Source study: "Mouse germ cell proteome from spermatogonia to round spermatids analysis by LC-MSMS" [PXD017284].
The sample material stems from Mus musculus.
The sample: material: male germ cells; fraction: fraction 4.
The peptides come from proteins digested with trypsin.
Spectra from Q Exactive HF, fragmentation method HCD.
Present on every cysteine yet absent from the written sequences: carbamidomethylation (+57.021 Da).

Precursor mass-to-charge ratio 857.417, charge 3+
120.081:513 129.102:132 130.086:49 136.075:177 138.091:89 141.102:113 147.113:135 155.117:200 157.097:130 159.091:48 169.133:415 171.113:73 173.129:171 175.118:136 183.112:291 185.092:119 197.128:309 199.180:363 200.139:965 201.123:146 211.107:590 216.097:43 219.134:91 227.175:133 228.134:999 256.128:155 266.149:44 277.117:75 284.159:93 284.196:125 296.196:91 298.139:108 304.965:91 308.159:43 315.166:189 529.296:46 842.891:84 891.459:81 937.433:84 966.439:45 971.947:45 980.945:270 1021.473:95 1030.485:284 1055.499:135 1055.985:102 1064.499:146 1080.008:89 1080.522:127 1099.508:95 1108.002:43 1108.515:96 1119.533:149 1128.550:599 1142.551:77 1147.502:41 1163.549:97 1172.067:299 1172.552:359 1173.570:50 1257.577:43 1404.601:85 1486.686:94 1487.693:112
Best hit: NLSPVVSNELLEQAFSQFGPVEK + a calcium ion in place of two protons (+37.947 Da) (site open) (40%); else none of these (60%)
Neutral mass: 2569.229 Da
What each peak is: y1 (147.113), y5 (529.296), y8 (891.459), y12 (1404.601), y16^2 (937.433), y17^2 (980.945), y18^2 (1030.485), y19^2 (1080.008), y20^2 (1128.550), y21^2 (1172.067), b2 (228.134), b3 (315.166), y1-H2O (129.102), y1-NH3 (130.086), y17-H2O^2 (971.947), y18-H2O^2 (1021.473), y20-H2O^2 (1119.533), y21-NH3^2 (1163.549), b2-NH3 (211.107), b3-NH3 (298.139), a2 (200.139), int SP-CO (157.097), int PV-CO (169.133), int LS-CO (173.129), int LS-H2O (183.112), int SP (185.092), int PV (197.128), int LL-CO (199.180), int LS (201.123), int SQ (216.097), int LL (227.175), int SPV-H2O (266.149), int SPV (284.159), int PVV (296.196), immonium F (120.081)